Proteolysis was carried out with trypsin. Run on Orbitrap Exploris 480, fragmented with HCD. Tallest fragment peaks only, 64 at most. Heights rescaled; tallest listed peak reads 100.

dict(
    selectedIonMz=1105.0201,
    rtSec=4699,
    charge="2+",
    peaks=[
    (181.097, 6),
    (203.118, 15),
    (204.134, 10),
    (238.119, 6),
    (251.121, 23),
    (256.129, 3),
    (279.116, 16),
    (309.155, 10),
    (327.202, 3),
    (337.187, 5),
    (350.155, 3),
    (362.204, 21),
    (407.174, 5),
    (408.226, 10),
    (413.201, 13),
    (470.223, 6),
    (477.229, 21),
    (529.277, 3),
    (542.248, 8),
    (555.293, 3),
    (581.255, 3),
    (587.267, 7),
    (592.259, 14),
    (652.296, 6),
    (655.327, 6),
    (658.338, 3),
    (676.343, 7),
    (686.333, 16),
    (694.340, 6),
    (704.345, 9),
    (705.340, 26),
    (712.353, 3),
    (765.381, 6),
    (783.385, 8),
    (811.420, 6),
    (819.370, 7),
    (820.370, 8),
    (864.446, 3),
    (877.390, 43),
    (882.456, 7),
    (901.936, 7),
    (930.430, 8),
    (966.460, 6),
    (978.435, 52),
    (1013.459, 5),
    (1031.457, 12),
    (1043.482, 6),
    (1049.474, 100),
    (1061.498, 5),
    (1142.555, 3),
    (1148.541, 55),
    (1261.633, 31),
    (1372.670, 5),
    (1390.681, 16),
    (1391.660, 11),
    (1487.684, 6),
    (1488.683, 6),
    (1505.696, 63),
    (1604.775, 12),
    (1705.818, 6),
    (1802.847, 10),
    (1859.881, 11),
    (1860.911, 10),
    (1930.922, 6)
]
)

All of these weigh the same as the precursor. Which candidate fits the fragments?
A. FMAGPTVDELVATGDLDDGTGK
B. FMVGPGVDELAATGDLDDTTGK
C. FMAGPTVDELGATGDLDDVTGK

Choice A, FMAGPTVDELVATGDLDDGTGK.

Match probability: 99%
Explained peaks: y_11 1049.474 | y_15 1505.696 | y_12 1148.541 | y_10 978.435 | y_9 877.390 | y_13 1261.633 | y_7 705.340 | a_2 251.121 | y_4 362.204 | y_5 477.229 | b_7-H2O 686.333 | y_14 1390.681 | b_2 279.116 | y_6 592.259 | int. PTVD 413.201 | y_16 1604.775 | y_11-H2O 1031.457 | y_19 1859.881 | y_18 1802.847 | y_2 204.134 | b_7 704.345 | y_8 820.370 | int. PTVDE 542.248 | y_18 2+ 901.936 | b_6-H2O 587.267 | b_8 819.370 | y_20 1930.922 | int. PTVDEL 655.327 | y_17 1705.818 | int. GPT-H2O 238.119 | b_10-H2O 1043.482 | y_15-NH3 1488.683 | y_15-H2O 1487.684 | y_14-H2O 1372.670 | b_10 1061.498 | b_4 407.174 | b_3 350.155 | int. GPT 256.129 | b_11-H2O 1142.555